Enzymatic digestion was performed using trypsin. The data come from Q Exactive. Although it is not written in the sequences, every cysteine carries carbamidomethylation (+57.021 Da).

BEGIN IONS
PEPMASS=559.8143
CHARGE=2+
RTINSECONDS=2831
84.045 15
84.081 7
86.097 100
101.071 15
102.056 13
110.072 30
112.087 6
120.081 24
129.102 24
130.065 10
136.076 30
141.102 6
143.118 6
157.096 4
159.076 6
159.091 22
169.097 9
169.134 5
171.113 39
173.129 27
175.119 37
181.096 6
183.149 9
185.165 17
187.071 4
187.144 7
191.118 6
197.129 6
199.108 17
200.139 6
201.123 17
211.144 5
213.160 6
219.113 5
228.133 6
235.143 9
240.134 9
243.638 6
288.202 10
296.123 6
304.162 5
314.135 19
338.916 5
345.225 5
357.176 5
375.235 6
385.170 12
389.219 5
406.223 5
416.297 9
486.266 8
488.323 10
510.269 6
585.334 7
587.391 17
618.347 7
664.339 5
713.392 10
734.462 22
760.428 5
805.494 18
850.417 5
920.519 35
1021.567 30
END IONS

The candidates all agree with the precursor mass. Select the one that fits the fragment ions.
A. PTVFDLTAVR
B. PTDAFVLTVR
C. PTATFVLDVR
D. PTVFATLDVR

B, i.e. PTDAFVLTVR.

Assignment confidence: confident
Marked peaks: 86.097: imm(L/I), 112.087: imm(R-NH3), 120.081: imm(F), 159.076: int(DA-CO), 171.113: a2, 173.129: int(TV-CO), 175.119: y1, 181.096: b2-H2O, 185.165: int(VL-CO), 187.071: int(DA), 191.118: int(AF-CO), 199.108: b2, 201.123: int(TV), 213.160: int(VL), 219.113: int(AF), 296.123: b3-H2O, 314.135: b3, 357.176: a4, 375.235: y3, 385.170: b4, 488.323: y4, 587.391: y5, 734.462: y6, 805.494: y7, 920.519: y8, 1021.567: y9